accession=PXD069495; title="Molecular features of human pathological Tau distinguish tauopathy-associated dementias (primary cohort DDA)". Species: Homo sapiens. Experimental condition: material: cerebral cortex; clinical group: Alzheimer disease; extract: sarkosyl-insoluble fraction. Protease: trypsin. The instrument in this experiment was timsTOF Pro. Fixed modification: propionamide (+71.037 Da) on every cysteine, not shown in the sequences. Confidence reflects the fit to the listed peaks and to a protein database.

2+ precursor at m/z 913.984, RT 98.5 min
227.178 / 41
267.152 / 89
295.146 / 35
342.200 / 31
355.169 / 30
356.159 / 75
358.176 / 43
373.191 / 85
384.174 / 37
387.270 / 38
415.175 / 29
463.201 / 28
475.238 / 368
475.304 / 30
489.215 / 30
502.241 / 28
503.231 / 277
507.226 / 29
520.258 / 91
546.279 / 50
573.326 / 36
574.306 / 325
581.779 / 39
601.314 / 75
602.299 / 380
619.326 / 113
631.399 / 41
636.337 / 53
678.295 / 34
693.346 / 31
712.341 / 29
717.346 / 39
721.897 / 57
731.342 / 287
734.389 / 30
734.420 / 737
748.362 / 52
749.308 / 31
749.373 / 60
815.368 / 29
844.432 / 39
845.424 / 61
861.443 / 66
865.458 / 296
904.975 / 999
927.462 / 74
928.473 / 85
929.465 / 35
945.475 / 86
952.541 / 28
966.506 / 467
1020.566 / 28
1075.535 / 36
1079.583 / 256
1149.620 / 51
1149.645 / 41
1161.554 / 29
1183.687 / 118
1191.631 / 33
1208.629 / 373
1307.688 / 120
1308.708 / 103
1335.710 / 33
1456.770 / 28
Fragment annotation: {"387.270": "y3 +VIR", "734.420": "y6 +PYS", "865.458": "y7 +M", "966.506": "y8 +T", "1079.583": "y9 +L", "1208.629": "y10 +E", "1307.688": "y11 +V", "373.191": "b3 +QPF", "520.258": "b4 +F", "619.326": "b5 +V", "748.362": "b6 +E", "861.443": "b7 +L", "475.238": "y8-NH3^2+", "1191.631": "y10-NH3", "356.159": "b3-NH3", "502.241": "b4-H2O", "503.231": "b4-NH3", "601.314": "b5-H2O", "602.299": "b5-NH3", "731.342": "b6-NH3", "844.432": "b7-NH3", "945.475": "b8-NH3", "1075.535": "b9-H2O", "904.975": "precursor-H2O^2+", "342.200": "VEL internal"}
Likeliest peptide: QPFFVELTMPYSVIR
Estimated probability: 99%
Other possibilities: none
PTMs: none; Elemental formula: C87H131N19O22S; Share of listed intensity explained: 73%; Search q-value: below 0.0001; Specificity: one end was not made by the enzyme